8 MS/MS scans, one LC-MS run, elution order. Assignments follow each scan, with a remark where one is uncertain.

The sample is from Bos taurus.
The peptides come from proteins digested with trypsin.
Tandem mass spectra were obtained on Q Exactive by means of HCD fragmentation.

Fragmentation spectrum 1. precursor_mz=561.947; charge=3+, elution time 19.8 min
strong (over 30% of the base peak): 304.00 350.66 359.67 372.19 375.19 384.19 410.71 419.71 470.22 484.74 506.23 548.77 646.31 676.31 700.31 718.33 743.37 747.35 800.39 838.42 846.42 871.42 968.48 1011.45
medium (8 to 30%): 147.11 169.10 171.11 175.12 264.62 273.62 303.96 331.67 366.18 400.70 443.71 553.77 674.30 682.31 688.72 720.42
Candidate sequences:
1. RLHEGSSAVAN(deam)GVEEK: 0.70
Observed mass: 1682.819 Da
Fragment ions:
- 147.11: y1
- 676.31: y6
- 747.35: y7
- 846.42: y8
- 384.19: b7 2+
- 838.42: b8
- 419.71: b8 2+
- 331.67: b6-H2O 2+
- 375.19: b7-H2O 2+
- 410.71: b8-H2O 2+
- 553.77: b11-NH3 2+

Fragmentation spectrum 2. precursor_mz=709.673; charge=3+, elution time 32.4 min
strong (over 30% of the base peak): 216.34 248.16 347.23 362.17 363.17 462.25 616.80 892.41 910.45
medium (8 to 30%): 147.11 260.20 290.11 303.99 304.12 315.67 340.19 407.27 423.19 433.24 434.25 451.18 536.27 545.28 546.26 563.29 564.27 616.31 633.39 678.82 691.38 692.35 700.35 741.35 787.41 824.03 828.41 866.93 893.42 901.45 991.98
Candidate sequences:
1. GSYSC(cam)EVTHEGSTVTK(cam)TVK: 0.40
Observed mass: 2125.997 Da
Fragment ions:
- 147.11: y1
- 347.23: y3
- 633.39: y5
- 866.93: y15 2+
- 910.45: y16 2+
- 991.98: y17 2+
- 901.45: y16-H2O 2+
- 290.11: b3-H2O

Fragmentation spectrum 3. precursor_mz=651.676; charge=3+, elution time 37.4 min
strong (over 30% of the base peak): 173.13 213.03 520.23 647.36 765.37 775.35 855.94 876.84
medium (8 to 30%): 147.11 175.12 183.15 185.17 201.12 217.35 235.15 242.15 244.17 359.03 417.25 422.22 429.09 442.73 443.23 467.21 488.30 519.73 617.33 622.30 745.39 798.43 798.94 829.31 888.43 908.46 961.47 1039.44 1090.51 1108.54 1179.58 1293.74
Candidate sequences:
1. LQDSSQPPETAAVVREPK picked at isotope +1: 0.80
Observed mass: 1952.006 Da (M+1 peak)
Fragment ions:
- 147.11: y1
- 244.17: y2
- 1293.74: y12
- 647.36: y12 2+
- 798.43: y15 2+
- 855.94: y16 2+
- 242.15: b2
- 798.94: y15 2+ isotope

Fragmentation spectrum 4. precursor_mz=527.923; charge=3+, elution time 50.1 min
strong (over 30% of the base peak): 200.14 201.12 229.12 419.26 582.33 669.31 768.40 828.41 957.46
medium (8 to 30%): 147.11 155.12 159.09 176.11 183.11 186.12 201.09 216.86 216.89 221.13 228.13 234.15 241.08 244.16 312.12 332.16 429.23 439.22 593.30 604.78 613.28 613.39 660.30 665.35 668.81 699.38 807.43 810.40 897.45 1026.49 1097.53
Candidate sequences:
1. NLQEAEEWYK(cam)SK: 0.90
Chemical formula: C70H104N18O24; Calculated monoisotopic mass: 1580.7471 Da; Matched intensity: 46%; Observed mass: 1580.747 Da
Fragment ions:
- 147.11: y1
- 234.15: y2
- 419.26: y3
- 582.33: y4
- 768.40: y5
- 897.45: y6
- 1026.49: y7
- 1097.53: y8
- 228.13: b2
- 604.78: y9-H2O 2+
- 668.81: y10-H2O 2+
- 669.31: y10-NH3 2+
- 200.14: a2
- 201.09: internal EA
- 159.09: W immonium

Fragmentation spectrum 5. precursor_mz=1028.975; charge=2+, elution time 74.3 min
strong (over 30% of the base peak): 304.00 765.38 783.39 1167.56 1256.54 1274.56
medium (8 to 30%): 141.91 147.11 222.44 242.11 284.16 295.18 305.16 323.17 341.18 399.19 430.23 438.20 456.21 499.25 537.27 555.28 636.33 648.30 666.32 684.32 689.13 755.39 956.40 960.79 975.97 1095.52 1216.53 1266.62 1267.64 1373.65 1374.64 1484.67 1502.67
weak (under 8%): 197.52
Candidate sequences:
1. GPSVDVEVP(ox)DVDLEC(cam)PDAK: 0.35
Observed mass: 2055.935 Da
Fragment ions:
- 147.11: y1
- 430.23: y4
- 1274.56: y11
- 1373.65: y12
- 1502.67: y13
- 242.11: b3
- 341.18: b4
- 456.21: b5
- 555.28: b6
- 684.32: b7
- 783.39: b8
- 1256.54: y11-H2O
- 1484.67: y13-H2O
- 323.17: b4-H2O
- 438.20: b5-H2O
- 537.27: b6-H2O
- 666.32: b7-H2O
- 765.38: b8-H2O
- 755.39: a8
- 399.19: internal PSVD
- 1374.64: y12 isotope

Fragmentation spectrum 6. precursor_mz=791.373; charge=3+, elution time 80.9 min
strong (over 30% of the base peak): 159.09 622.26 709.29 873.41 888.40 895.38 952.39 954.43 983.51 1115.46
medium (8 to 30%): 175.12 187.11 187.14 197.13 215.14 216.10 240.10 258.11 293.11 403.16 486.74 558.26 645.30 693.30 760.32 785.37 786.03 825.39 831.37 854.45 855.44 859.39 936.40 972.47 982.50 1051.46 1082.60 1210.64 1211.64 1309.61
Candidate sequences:
1. QQYESVAAK(cm)NLQEAEEWYK: 0.40
Observed mass: 2371.097 Da
Fragment ions:
- 825.39: y6
- 954.43: y7
- 1309.61: y10
- 936.40: y7-H2O
- 240.10: b2-NH3
- 403.16: b3-NH3
- 859.39: b8-H2O
- 785.37: p-H2O 3+
- 159.09: W immonium

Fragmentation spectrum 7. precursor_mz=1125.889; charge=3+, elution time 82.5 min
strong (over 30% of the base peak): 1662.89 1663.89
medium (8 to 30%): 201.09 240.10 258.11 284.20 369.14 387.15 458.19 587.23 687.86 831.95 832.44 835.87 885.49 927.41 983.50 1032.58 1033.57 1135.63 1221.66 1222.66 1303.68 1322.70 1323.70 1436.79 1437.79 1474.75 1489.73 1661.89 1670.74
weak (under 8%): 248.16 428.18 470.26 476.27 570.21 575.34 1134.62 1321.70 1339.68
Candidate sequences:
1. GPSGEP(ox)GTAGPP(ox)GTP(ox)GPQGLLGAP(ox)GFLGLP(ox)GSRGER: 0.30
Observed mass: 3374.645 Da
Fragment ions:
- 687.86: y13 2+
- 1303.68: y27 2+
- 1474.75: y31 2+
- 428.18: b5

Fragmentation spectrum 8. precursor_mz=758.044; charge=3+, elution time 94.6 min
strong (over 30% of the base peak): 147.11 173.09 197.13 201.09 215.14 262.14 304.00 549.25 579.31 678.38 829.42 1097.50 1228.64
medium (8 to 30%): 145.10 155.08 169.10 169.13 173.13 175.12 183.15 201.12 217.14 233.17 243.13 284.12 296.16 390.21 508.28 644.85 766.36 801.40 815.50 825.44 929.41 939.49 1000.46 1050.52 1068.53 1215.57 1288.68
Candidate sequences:
1. ATEEQLK(cam)TVM(ox)ENFVAFVDK: 0.65
Observed mass: 2271.110 Da
Fragment ions:
- 147.11: y1
- 262.14: y2
- 508.28: y4
- 579.31: y5
- 678.38: y6
- 825.44: y7
- 939.49: y8
- 1068.53: y9
- 1215.57: y10
- 1050.52: y17 2+
- 173.09: b2
- 155.08: b2-H2O
- 284.12: b3-H2O
- 145.10: a2